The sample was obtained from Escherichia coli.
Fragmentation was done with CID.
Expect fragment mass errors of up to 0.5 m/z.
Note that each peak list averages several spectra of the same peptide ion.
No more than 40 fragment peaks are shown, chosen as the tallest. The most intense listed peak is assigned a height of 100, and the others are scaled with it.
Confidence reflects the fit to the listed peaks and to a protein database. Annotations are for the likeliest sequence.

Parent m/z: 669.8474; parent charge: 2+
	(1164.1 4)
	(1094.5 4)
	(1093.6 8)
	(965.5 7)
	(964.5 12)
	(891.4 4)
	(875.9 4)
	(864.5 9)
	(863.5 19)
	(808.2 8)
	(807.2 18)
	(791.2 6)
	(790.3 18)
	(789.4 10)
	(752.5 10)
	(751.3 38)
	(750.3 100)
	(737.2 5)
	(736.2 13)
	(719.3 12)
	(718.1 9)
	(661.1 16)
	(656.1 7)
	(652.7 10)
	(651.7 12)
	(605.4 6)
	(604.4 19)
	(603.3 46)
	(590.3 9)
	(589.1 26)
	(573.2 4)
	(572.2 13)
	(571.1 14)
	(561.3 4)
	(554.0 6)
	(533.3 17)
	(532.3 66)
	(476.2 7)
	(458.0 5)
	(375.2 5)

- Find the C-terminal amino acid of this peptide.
  Arginine (R).

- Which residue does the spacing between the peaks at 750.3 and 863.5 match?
  A gap of 113.2 fits leucine or isoleucine (L/I), residue mass 113.1.

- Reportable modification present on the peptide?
  No reportable modification.

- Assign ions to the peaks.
  532.3 = y4+ | 603.3 = y5+ | 750.3 = y6+ | 863.5 = y7+ | 964.5 = y8+ | 1093.6 = y9+ | 375.2 = b3+ | 476.2 = b4+ | 589.1 = b5+ | 736.2 = b6+ | 807.2 = b7+ | 458.0 = b4-H2O+ | 571.1 = b5-H2O+ | 719.3 = b6-NH3+ | 789.4 = b7-H2O+ | 790.3 = b7-NH3+ | 561.3 = a5+ | 661.1 = precursor-H2O++ | 533.3 = y4+ 13C | 604.4 = y5+ 13C | 737.2 = b6+ 13C | 751.3 = y6+ 13C | 791.2 = b7-NH3+ 13C | 808.2 = b7+ 13C | 864.5 = y7+ 13C | 965.5 = y8+ 13C | 1094.5 = y9+ 13C

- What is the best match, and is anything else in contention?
  MNETLFAPLFR (confident, 99%)

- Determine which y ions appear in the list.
  y4, y5, y6, y7, y8 and y9.

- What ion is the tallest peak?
  You are looking at y6+ at m/z 750.3, which corresponds to the last 6 residues (FAPLFR), charge 1+.

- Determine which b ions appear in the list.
  b3, b4, b5, b6 and b7.

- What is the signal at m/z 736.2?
  m/z 736.2 is b6+: the first 6 residues (MNETLF), charge 1+.